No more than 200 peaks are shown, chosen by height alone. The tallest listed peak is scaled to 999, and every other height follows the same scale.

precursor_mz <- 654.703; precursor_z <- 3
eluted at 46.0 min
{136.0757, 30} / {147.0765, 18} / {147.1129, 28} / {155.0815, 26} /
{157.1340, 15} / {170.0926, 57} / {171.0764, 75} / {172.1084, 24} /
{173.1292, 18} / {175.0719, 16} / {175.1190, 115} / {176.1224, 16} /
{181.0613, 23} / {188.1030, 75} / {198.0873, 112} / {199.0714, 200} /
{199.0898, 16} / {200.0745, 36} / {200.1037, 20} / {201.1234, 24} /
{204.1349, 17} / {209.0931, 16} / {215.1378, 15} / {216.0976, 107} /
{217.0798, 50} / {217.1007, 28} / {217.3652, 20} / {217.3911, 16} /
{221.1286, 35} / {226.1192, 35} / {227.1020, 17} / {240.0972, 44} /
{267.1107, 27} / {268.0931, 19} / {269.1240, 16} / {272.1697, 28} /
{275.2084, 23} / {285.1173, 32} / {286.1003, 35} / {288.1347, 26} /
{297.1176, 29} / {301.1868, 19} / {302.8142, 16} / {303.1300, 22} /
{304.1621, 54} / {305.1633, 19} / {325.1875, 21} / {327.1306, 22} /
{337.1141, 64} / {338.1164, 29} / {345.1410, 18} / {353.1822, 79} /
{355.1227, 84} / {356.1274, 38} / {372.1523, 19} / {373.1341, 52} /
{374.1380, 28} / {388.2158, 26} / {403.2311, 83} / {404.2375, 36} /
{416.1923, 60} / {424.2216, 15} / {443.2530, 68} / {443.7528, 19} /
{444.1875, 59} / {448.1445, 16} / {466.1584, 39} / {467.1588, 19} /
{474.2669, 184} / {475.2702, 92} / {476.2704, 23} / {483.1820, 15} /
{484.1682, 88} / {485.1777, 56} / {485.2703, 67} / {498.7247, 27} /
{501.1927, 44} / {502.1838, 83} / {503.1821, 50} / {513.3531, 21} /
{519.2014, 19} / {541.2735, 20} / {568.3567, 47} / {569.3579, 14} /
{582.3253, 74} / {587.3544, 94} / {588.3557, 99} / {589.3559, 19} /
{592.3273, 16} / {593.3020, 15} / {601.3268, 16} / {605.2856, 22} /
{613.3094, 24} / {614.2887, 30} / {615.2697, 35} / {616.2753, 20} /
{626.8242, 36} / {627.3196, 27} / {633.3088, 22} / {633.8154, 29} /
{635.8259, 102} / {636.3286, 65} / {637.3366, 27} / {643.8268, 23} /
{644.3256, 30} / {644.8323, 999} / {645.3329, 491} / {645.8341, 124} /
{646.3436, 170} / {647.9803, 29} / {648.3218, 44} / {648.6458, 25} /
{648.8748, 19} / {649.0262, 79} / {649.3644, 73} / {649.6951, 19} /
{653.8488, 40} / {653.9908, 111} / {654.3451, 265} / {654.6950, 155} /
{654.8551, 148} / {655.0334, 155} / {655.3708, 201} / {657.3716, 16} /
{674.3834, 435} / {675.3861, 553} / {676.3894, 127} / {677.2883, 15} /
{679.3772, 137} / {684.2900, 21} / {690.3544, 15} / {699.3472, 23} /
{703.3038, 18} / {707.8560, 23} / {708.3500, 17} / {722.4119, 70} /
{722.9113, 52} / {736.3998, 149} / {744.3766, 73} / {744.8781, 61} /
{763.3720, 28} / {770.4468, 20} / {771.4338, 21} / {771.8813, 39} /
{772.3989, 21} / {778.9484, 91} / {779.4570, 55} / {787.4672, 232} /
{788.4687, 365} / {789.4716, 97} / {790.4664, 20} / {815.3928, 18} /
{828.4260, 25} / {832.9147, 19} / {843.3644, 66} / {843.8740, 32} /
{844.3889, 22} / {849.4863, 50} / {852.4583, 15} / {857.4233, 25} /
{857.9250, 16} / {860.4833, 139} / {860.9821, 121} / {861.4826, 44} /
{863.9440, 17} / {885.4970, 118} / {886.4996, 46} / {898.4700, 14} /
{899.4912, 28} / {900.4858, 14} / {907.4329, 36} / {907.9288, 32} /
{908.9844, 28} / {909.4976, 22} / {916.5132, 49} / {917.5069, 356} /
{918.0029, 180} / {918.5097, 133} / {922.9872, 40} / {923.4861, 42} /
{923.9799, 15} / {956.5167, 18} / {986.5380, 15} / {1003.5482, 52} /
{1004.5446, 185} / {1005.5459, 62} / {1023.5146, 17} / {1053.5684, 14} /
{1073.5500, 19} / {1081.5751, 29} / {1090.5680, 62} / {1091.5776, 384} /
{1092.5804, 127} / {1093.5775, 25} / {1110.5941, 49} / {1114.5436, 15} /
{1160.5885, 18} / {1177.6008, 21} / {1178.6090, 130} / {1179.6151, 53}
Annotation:
175.1190 y1 +R
272.1697 y2 +P
513.3531 y4 +LK
771.4338 y6 +EE
592.3273 y10(2+)
648.8748 y11(2+) +L
722.4119 y12(2+) +F
778.9484 y13(2+) +I
860.4833 y14(2+) +Y
917.5069 y15(2+) +N
770.4468 y13-NH3(2+)
908.9844 y15-NH3(2+)
226.1192 b2-NH3
885.4970 b15-H2O(2+)
649.0262 precursor-NH3(3+)
136.0757 imm(Y)
176.1224 y1 M+1
649.3644 precursor-NH3(3+) M+1
649.6951 precursor-NH3(3+) M+2
722.9113 y12(2+) M+1
779.4570 y13(2+) M+1
860.9821 y14(2+) M+1
861.4826 y14(2+) M+2
918.0029 y15(2+) M+1
918.5097 y15(2+) M+2
Assignment: KNYIFLRNAAEELKPR - 0.90
Modified residues: none
Calculated mass: 1961.0847 Da
Matched intensity: 14%
Cleavages seen: 10 of 15
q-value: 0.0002
Precursor neutral mass: 1961.087 Da
Probable co-eluting peptide: QSSSEISLAVER/2 at m/z 653.34, with b2 216.0976, b3 303.1300, y2 304.1621, y3 403.2311, y4 474.2669, b5 519.2014, y5 587.3544, y6 674.3834, y7 787.4672, y8 916.5132, y9 1003.5482, y11 1177.6008

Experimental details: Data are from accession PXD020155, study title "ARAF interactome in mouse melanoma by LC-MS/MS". Derived from Mus musculus. Enzyme: trypsin. These are HCD spectra acquired on Q Exactive HF-X.